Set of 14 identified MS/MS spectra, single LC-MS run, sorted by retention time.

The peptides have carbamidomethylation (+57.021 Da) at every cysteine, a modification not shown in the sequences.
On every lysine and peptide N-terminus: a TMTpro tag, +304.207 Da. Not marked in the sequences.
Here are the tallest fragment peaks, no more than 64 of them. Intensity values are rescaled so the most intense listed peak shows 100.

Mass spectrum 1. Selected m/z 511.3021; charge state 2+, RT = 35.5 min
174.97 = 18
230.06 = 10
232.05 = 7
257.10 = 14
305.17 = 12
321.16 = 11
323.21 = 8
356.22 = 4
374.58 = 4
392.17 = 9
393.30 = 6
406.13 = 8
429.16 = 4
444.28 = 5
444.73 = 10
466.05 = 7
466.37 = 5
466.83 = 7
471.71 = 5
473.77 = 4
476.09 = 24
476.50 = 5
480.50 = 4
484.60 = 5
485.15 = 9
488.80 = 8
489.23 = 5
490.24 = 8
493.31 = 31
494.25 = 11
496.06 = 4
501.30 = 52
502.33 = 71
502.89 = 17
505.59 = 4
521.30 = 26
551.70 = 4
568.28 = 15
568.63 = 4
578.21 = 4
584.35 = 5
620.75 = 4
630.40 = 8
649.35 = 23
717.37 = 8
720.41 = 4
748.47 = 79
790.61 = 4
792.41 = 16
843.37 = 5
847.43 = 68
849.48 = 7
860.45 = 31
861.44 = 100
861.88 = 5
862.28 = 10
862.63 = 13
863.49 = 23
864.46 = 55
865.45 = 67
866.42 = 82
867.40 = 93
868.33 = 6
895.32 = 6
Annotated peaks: 174.97: y1 +R, 444.28: y4 +AVV, 501.30: y5 +G, 630.40: y6 +E, 392.17: b1 +S, 521.30: b2 +E, 578.21: b3 +G, 649.35: b4 +A, 748.47: b5 +V, 847.43: b6 +V, 257.10: y2-NH3, 356.22: y3-NH3, 493.31: a2, 720.41: a5, 502.33: parent-H2O++
Match: SEGAVVR
P(correct): 0.99
Competing matches: -
Precursor error: +0.8 ppm
Share of listed intensity explained: 35%
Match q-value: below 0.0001

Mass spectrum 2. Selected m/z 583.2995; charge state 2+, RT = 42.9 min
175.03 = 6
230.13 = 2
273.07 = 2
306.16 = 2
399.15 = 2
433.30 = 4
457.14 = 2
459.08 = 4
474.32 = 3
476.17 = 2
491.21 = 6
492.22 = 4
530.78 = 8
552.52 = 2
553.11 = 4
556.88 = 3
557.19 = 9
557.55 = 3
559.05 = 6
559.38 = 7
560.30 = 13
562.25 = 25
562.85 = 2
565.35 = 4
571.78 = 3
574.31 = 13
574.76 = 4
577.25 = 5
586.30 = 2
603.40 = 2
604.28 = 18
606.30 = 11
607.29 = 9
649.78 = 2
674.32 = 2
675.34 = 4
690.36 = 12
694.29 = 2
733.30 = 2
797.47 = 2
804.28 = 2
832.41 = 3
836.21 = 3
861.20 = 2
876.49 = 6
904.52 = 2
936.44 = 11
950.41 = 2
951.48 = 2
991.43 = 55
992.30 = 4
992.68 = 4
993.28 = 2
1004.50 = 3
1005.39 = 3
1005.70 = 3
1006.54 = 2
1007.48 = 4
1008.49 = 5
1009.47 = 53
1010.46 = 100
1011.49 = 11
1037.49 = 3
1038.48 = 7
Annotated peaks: 175.03: y1 +R, 476.17: y3 +WD, 604.28: y4 +Q, 433.30: b2 +GA, 562.25: b3 +E, 690.36: b4 +Q, 876.49: b5 +W, 991.43: b6 +D, 459.08: y3-NH3, 574.31: parent-H2O++, 992.30: b6 isotope
Match: GAEQWDR
P(correct): 0.99
Competing matches: -
Precursor error: -0.3 ppm
Share of listed intensity explained: 30%
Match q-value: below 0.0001

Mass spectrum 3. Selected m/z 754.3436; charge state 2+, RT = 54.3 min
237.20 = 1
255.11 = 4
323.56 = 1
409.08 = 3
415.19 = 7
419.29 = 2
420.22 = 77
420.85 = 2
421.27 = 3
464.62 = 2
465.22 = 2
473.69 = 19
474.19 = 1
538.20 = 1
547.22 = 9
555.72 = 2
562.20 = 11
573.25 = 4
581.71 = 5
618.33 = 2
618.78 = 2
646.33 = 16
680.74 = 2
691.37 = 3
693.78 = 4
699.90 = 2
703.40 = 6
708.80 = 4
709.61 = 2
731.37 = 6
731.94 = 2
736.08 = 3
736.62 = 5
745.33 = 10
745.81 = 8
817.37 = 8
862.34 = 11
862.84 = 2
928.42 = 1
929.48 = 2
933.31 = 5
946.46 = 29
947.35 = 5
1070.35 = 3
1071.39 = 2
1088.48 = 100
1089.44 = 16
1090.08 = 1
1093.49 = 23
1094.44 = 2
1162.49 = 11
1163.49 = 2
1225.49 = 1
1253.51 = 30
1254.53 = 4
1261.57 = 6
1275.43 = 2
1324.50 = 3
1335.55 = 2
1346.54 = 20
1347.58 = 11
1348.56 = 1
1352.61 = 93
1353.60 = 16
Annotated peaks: 255.11: y2 +VH, 415.19: y3 +C, 562.20: y4 +F, 691.37: y5 +E, 862.34: y7 +GN, 1088.48: y9 +PE, 420.22: b1 +D, 646.33: b3 +PE, 703.40: b4 +G, 817.37: b5 +N, 946.46: b6 +E, 1093.49: b7 +F, 1253.51: b8 +C, 1352.61: b9 +V, 1070.35: y9-H2O, 928.42: b6-H2O, 1335.55: b9-NH3, 618.33: a3, 745.33: parent-H2O++, 947.35: b6 isotope, 1089.44: y9 isotope, 1094.44: b7 isotope, 1254.53: b8 isotope, 1353.60: b9 isotope
Match: DPEGNEFCVH
P(correct): 0.99
Competing matches: -
Precursor error: -0.5 ppm
Share of listed intensity explained: 74%
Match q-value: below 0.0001

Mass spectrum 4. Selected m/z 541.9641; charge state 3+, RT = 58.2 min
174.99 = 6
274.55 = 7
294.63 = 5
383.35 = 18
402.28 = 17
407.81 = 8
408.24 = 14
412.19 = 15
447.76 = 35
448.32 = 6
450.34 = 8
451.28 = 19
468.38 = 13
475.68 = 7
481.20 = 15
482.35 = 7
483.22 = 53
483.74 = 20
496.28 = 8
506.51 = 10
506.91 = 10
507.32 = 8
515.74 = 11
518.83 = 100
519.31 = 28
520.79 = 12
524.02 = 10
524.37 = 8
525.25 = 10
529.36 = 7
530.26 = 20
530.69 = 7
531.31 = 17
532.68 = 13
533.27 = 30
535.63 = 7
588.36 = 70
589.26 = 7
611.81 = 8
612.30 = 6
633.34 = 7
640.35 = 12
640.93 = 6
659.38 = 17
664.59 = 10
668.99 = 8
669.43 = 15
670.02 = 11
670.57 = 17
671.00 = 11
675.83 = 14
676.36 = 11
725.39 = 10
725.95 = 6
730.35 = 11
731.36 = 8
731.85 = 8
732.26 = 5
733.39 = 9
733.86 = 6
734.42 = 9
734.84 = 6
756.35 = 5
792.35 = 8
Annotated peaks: 402.28: y4, 531.31: y5 +E, 588.36: y6 +G, 659.38: y7 +A, 730.35: y8 +A, 524.37: y11++ +FVA, 447.76: b6++, 483.22: b7++ +A, 518.83: b8++ +A, 611.81: b10++ +GE, 640.35: b11++ +G, 675.83: b12++ +A, 725.39: b13++ +V, 448.32: a2, 589.26: y6 isotope
Match: NGTFVAAAGEGAVR
P(correct): 0.99
Competing matches: -
Precursor error: +0.2 ppm
Share of listed intensity explained: 42%
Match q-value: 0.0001

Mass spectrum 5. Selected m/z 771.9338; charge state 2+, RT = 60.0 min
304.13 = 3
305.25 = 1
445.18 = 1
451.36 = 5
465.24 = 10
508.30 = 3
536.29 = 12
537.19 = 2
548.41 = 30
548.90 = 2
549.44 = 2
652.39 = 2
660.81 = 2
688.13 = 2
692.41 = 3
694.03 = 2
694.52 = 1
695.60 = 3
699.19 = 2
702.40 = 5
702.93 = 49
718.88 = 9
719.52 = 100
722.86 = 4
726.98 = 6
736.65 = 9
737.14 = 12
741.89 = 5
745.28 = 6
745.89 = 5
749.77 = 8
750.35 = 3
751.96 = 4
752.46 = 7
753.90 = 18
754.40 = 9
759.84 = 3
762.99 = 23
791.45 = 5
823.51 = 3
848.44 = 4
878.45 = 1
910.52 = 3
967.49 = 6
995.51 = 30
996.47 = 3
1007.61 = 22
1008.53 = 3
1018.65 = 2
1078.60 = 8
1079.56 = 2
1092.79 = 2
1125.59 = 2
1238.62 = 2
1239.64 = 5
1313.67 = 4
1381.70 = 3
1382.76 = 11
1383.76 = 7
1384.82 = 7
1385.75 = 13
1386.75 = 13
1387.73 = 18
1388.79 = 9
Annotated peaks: 451.36: y1 +K, 548.41: y2 +P, 695.60: y3 +F, 752.46: y4 +G, 823.51: y5 +A, 910.52: y6 +S, 1007.61: y7 +P, 1078.60: y8 +A, 465.24: b1 +C, 536.29: b2 +A, 791.45: b5 +PSA, 848.44: b6 +G, 995.51: b7 +F, 702.40: b4-H2O, 508.30: a2, 692.41: a4, 967.49: a7, 762.99: parent-H2O++, 537.19: b2 isotope, 996.47: b7 isotope, 1008.53: y7 isotope, 1079.56: y8 isotope
Match: CAPSAGFPK
P(correct): 0.99
Competing matches: -
Precursor error: +0.6 ppm
Share of listed intensity explained: 34%
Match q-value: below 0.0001

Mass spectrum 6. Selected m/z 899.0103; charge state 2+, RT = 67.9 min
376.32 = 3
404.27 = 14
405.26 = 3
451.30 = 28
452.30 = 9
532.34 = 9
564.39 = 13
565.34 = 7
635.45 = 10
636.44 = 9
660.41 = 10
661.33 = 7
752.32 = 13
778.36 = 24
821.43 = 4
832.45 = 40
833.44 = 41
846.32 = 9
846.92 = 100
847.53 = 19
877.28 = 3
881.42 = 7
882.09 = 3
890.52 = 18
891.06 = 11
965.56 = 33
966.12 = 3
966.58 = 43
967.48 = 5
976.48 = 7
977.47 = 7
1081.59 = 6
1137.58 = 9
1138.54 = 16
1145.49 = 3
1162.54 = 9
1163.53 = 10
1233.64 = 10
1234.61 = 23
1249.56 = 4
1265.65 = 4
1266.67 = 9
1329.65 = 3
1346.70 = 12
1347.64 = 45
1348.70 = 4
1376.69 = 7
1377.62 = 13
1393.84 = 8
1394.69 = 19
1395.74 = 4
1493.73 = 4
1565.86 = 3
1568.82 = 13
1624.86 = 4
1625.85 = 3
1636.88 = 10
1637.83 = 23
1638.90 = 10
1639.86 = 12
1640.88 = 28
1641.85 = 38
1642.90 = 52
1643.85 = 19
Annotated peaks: 451.30: y1 +K, 564.39: y2 +L, 635.45: y3 +A, 821.43: y4 +W, 965.56: y6 +GS, 1137.58: y8 +GD, 1265.65: y9 +Q, 1393.84: y10 +Q, 404.27: b1 +V, 532.34: b2 +Q, 660.41: b3 +Q, 832.45: b5 +GD, 976.48: b7 +GS, 1162.54: b8 +W, 1233.64: b9 +A, 1346.70: b10 +L, 1376.69: y10-NH3, 1145.49: b8-NH3, 1329.65: b10-NH3, 376.32: a1, 405.26: b1 isotope, 452.30: y1 isotope
Match: VQQGDGSWALK
P(correct): 0.99
Competing matches: -
Precursor error: -1.0 ppm
Share of listed intensity explained: 26%
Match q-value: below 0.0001

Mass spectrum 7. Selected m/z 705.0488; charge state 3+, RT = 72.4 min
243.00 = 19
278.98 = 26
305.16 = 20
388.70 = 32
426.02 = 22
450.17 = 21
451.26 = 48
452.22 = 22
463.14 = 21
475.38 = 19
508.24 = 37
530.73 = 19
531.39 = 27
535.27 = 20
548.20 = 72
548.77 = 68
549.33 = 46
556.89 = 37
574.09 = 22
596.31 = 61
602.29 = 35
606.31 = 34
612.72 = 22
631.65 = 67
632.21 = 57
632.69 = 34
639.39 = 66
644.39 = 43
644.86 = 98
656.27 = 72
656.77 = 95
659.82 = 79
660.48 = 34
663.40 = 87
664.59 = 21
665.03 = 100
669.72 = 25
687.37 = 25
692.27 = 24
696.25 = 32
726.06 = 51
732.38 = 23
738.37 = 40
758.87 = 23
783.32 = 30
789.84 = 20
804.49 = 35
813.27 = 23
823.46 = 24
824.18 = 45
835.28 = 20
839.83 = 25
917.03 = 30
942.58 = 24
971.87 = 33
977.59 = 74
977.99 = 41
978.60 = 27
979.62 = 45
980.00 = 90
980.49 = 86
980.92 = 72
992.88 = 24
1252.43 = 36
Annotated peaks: 451.26: y1 +K, 663.40: y3 +DP, 548.77: y7++, 656.77: y9++ +ES, 692.27: y10++ +A, 789.84: y12++ +PV, 535.27: b2 +TE, 632.21: b3 +P, 669.72: b10++, 726.06: b11++ +I, 783.32: b12++ +D, 531.39: y2-NH3, 732.38: y11-H2O++, 660.48: b10-H2O++, 664.59: y3 isotope
Match: TEPVAESFGDIDPK
P(correct): 0.90
Competing matches: -
Precursor error: +0.5 ppm
Share of listed intensity explained: 24%
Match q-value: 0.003

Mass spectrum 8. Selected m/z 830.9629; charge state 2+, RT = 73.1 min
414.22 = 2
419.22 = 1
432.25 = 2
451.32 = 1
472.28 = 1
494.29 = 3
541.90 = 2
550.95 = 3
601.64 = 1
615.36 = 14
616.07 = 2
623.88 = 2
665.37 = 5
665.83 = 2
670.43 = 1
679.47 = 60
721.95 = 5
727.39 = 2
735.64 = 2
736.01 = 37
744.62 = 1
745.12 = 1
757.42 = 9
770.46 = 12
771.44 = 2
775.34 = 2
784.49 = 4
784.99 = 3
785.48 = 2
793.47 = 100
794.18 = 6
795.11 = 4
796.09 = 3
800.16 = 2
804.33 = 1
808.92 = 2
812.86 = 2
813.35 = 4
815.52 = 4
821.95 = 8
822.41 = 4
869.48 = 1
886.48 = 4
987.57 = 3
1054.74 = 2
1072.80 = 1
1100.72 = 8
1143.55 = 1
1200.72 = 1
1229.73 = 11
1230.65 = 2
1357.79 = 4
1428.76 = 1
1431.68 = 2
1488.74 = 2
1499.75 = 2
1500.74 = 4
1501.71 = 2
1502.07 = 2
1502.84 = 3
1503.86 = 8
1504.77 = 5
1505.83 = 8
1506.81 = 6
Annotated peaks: 432.25: y4, 615.36: b3 +RGP, 815.52: b5 +SI, 886.48: b6 +A, 987.57: b7 +T, 494.29: b7++, 1100.72: b8 +L, 550.95: b8++, 1229.73: b9 +E, 1357.79: b10 +Q, 679.47: b10++, 736.01: b11++ +L, 793.47: b12++ +D, 757.42: y7-H2O, 821.95: parent-H2O++, 1230.65: b9 isotope
Match: RGPSIATLEQLDG
P(correct): 0.99
Competing matches: -
Precursor error: -0.2 ppm
Share of listed intensity explained: 67%
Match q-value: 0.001

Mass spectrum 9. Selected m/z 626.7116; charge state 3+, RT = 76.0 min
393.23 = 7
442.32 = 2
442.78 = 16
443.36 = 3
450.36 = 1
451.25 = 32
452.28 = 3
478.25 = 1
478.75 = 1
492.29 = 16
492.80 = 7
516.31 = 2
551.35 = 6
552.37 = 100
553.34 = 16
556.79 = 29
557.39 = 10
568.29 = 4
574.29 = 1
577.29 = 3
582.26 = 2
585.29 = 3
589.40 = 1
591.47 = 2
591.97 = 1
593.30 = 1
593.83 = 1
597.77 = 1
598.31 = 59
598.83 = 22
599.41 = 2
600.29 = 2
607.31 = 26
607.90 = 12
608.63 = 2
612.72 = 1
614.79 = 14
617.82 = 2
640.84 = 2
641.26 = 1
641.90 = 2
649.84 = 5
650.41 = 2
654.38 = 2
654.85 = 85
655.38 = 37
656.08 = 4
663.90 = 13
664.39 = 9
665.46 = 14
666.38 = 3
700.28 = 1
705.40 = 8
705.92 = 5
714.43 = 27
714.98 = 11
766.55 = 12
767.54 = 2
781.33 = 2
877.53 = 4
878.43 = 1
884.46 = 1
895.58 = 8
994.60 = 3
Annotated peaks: 451.25: y1 +K, 552.37: y2 +T, 665.46: y3 +I, 766.55: y4 +T, 895.58: y5 +E, 994.60: y6 +V, 393.23: b4++, 442.78: b5++ +V, 492.29: b6++ +V, 556.79: b7++ +E, 607.31: b8++ +T, 663.90: b9++ +I, 714.43: b10++ +T, 877.53: y5-H2O, 598.31: b8-H2O++, 654.85: b9-H2O++, 705.40: b10-H2O++, 452.28: y1 isotope, 553.34: y2 isotope, 666.38: y3 isotope, 767.54: y4 isotope, 878.43: y5-H2O isotope
Match: TLHEVVETITK
P(correct): 0.99
Competing matches: -
Precursor error: +0.6 ppm
Share of listed intensity explained: 71%
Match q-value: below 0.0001

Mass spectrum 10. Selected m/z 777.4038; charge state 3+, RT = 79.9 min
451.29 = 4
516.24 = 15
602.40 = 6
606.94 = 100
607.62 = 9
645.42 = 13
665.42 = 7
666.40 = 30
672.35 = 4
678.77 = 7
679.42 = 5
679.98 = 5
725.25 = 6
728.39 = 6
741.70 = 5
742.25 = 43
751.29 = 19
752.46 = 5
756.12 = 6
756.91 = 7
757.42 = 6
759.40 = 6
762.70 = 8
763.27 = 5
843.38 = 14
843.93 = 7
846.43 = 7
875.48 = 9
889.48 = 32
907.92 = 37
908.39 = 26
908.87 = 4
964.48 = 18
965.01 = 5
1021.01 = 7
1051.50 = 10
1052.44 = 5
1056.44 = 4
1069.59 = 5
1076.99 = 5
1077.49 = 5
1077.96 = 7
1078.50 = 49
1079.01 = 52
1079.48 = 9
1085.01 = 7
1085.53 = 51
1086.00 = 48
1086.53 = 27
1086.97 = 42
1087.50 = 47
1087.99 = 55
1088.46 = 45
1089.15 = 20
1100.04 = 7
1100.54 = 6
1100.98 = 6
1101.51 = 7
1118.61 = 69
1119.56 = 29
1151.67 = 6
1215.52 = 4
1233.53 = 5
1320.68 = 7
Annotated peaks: 516.24: y4, 645.42: y5 +E, 875.48: y7 +TE, 1118.61: y10 +GSV, 1233.53: y11 +D, 1320.68: y12 +S, 606.94: b8++, 728.39: b11++ +GSV, 843.38: b13++ +TE, 907.92: b14++ +E, 964.48: b15++ +I, 1021.01: b16++ +L, 1079.01: b17++ +D, 757.42: y6-NH3, 602.40: b3-NH3, 1119.56: y10 isotope
Match: TGRPFFSDGSVTEEILDR
P(correct): 0.99
Competing matches: -
Precursor error: +0.9 ppm
Share of listed intensity explained: 35%
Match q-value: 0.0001

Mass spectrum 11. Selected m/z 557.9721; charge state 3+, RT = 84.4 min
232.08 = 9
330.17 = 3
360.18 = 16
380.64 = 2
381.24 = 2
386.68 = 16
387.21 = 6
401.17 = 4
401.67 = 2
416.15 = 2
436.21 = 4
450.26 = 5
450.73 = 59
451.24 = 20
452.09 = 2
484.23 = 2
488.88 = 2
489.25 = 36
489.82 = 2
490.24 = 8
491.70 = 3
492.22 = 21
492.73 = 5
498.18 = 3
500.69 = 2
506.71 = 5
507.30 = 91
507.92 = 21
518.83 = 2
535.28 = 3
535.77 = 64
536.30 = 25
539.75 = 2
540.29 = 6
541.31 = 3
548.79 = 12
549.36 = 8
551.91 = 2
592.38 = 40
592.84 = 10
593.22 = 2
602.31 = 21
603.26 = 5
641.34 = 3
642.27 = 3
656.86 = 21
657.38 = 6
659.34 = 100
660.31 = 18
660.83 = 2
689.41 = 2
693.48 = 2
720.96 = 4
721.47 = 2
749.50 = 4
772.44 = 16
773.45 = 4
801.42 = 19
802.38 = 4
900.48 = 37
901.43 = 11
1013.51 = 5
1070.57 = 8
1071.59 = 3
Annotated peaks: 232.08: y2 +GR, 360.18: y3 +Q, 489.25: y4 +E, 602.31: y5 +L, 659.34: y6 +G, 330.17: y6++, 772.44: y7 +L, 386.68: y7++, 436.21: y8++ +V, 500.69: y9++ +E, 801.42: b4, 900.48: b5 +V, 450.73: b5++, 1013.51: b6 +L, 507.30: b6++, 1070.57: b7 +G, 535.77: b7++, 592.38: b8++ +L, 656.86: b9++ +E, 720.96: b10++ +Q, 749.50: b11++ +G, 641.34: y6-H2O, 642.27: y6-NH3, 492.22: y9-NH3++ or y9-H2O++, 603.26: y5 isotope, 660.31: y6 isotope, 802.38: b4 isotope, 901.43: b5 isotope, 1071.59: b7 isotope
Match: FYGEVLGLEQGR
P(correct): 0.99
Competing matches: -
Precursor error: -0.5 ppm
Share of listed intensity explained: 78%
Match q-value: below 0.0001

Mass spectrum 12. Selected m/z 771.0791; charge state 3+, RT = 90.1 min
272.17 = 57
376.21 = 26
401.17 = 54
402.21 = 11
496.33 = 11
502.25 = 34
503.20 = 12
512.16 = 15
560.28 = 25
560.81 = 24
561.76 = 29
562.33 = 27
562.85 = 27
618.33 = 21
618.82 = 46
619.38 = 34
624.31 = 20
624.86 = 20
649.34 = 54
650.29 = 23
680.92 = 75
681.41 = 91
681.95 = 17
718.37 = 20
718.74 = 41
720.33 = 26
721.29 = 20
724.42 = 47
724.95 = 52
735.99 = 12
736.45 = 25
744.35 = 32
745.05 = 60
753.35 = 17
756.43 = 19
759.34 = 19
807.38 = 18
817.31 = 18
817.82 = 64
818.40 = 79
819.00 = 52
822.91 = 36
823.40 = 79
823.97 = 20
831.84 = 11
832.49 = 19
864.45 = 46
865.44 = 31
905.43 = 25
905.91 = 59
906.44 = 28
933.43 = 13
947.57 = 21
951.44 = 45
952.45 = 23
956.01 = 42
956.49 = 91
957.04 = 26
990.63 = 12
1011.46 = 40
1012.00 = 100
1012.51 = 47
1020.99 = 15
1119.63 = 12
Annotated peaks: 272.17: y2 +PR, 401.17: y3 +E, 502.25: y4 +T, 649.34: y5 +F, 720.33: y6 +A, 807.38: y7 +S, 864.45: y8 +G, 951.44: y9 +S, 376.21: b1 +A, 756.43: b5, 990.63: b7 +YA, 1119.63: b8 +E, 624.31: b9++ +Q, 680.92: b10++ +L, 724.42: b11++ +S, 831.84: b14++ +GSA, 905.91: b15++ +F, 956.49: b16++ +T, 1020.99: b17++ +E, 933.43: y9-H2O, 822.91: b14-H2O++, 402.21: y3 isotope, 503.20: y4 isotope, 650.29: y5 isotope, 865.44: y8 isotope, 952.45: y9 isotope
Match: APLGLYAEQLSGSAFTEPR
P(correct): 0.90
Competing matches: -
Precursor error: -1.1 ppm
Share of listed intensity explained: 39%
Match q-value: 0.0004

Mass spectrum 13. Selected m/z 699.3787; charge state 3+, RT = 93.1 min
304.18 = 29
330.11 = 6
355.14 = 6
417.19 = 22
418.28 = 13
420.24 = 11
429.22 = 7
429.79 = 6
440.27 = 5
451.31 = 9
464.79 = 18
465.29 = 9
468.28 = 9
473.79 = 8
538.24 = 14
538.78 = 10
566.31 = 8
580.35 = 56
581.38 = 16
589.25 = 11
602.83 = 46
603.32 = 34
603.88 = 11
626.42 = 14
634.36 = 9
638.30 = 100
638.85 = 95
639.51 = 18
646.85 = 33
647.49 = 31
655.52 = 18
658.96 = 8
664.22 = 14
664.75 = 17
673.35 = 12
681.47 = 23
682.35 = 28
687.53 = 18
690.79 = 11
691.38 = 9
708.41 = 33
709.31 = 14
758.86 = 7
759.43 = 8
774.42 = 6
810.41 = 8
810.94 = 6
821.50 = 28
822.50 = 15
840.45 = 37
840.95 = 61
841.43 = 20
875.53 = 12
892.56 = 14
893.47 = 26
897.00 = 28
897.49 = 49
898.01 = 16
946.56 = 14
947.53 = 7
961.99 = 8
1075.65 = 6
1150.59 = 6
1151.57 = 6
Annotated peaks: 304.18: y2 +ER, 417.19: y3 +I, 580.35: y4 +Y, 708.41: y5 +Q, 821.50: y6 +L, 892.56: y7 +A, 1150.59: y9 +EE, 673.35: b4, 774.42: b5 +T, 875.53: b6 +T, 946.56: b7 +A, 1075.65: b8 +E, 538.24: b8++, 602.83: b9++ +E, 638.30: b10++ +A, 758.86: b12++ +LQ, 897.00: b14++ +YI, 961.99: b15++ +E, 691.38: y5-NH3, 655.52: b4-H2O, 581.38: y4 isotope, 709.31: y5 isotope, 822.50: y6 isotope, 947.53: b7 isotope
Match: LGPTTTAEEALQYIER
P(correct): 0.99
Competing matches: -
Precursor error: +1.0 ppm
Share of listed intensity explained: 41%
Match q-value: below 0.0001

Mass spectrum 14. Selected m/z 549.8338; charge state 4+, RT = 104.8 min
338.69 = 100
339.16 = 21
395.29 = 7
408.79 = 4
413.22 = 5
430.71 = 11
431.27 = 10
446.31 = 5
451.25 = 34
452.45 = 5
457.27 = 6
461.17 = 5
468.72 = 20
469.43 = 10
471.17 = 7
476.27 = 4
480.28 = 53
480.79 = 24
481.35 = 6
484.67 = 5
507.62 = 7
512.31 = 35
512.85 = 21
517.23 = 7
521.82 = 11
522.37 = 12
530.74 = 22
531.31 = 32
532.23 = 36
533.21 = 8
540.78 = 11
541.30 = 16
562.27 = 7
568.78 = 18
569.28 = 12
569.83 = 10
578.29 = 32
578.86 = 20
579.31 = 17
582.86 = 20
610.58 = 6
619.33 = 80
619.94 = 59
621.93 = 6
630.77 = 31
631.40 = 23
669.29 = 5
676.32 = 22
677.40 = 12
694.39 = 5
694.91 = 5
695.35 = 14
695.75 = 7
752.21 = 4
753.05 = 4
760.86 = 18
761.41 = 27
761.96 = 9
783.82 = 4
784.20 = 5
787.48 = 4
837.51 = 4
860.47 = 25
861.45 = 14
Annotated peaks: 451.25: y1 +K, 522.37: y2 +A, 579.31: y3 +G, 676.32: y4 +P, 338.69: y4++, 468.72: y6++ +FL, 512.31: y7++ +S, 568.78: y8++ +L, 619.33: y9++ +T, 783.82: y12++ +DDV, 517.23: b2 +VI, 860.47: b5 +LDD, 531.31: b7++ +VT, 630.77: b9++ +LS, 761.41: b11++ +FL, 562.27: y3-NH3, 521.82: b7-H2O++, 578.29: b8-H2O++, 695.35: b10-H2O++, 452.45: y1 isotope, 677.40: y4 isotope, 861.45: b5 isotope
Match: VILDDVTLSFLPGAK
P(correct): 0.99
Competing matches: -
Precursor error: -0.1 ppm
Share of listed intensity explained: 51%
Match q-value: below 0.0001

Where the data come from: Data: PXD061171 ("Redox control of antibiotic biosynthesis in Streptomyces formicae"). Material from Streptomyces formicae was analysed. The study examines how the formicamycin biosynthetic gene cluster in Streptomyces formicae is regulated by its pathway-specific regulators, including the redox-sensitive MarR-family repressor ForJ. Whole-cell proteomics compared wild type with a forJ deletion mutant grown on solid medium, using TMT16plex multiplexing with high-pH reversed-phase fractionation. The digest was prepared with trypsin. Instrument: Orbitrap Eclipse; fragmentation: CID. Expect fragment mass errors of up to 0.5 m/z.